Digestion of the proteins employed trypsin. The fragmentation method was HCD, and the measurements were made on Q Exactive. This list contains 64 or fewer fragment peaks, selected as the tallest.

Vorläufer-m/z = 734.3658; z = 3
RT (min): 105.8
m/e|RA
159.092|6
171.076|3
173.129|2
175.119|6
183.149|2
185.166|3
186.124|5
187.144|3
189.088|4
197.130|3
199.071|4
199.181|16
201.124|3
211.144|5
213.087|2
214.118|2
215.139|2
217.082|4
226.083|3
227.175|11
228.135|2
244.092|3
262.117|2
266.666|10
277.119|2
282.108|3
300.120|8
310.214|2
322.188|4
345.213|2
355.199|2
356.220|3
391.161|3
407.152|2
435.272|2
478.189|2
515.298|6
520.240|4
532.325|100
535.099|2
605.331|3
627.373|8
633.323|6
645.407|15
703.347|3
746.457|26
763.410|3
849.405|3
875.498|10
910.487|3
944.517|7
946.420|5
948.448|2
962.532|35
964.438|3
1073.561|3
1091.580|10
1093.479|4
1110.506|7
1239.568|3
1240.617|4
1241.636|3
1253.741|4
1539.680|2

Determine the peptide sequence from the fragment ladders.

Precursor neutral mass is 2200.076 Da (m/z 734.3658, charge state 3+).

Stepping through the y ions from the C-terminus, beginning from water plus a proton (19.018):
y1 175.119: +156.101 = R
y2 322.188: +147.069 = F
y3 435.272: +113.084 = L/I
y4 532.325: +97.053 = P
y5 645.407: +113.082 = L/I
y6 746.457: +101.050 = T
y7 875.498: +129.041 = E
y8 962.532: +87.034 = S
y9 1091.580: +129.048 = E
Delta (MH+ - last y): 1109.50 = an unassigned stretch

b fragments, read from the N-terminus, starting with one proton (1.007):
b2 227.175: +226.168 = tentatively L/I + L/I
b3 356.220: +129.045 = E
b5 633.323: +277.103 = tentatively N + Y, order unknown
b7 849.405: +216.082 = tentatively D + T, or E + S, order unknown
b9 1110.506: +261.101 = tentatively F + N, order unknown

So far the sequence reads <gap 226.168>E<gap 277.103><gap 216.082><gap 261.101>ESETLPLFR, with masses in place of the unread parts. Read L as L or I.

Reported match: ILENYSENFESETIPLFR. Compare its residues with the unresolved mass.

- IL: calculated 226.168, observed 226.168
- NY: calculated 277.106, observed 277.103
- SE: calculated 216.075, observed 216.082
- NF: calculated 261.111, observed 261.101
Whole peptide: calculated 2200.069 Da, measured 2200.076.

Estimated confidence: 99%
Marked peaks: y4 at 532.33 | y8 at 962.53 | y6 at 746.46 | a2 at 199.18 | y5 at 645.41 | b2 at 227.18 | y7 at 875.50 | y9 at 1091.58 | y4++ at 266.67 | b9 at 1110.51 | y8-H2O at 944.52 | y1 at 175.12 | y4-NH3 at 515.30 | b5 at 633.32 | internal IP at 211.14 | b8-NH3 at 946.42 | internal SE-CO at 189.09 | y2 at 322.19 | internal SE at 217.08 | internal SE-H2O at 199.07 | internal LENY at 520.24 | b9-NH3 at 1093.48 | internal TI-H2O at 197.13 | internal EN at 244.09 | y9-H2O at 1073.56 | internal EN-H2O at 226.08 | internal ENF at 391.16 | b7 at 849.41 | a5 at 605.33 | b3 at 356.22 | internal TI-CO at 187.14 | internal NF at 262.12 | internal FE at 277.12 | y3 at 435.27 | internal TI at 215.14 | internal IP-CO at 183.15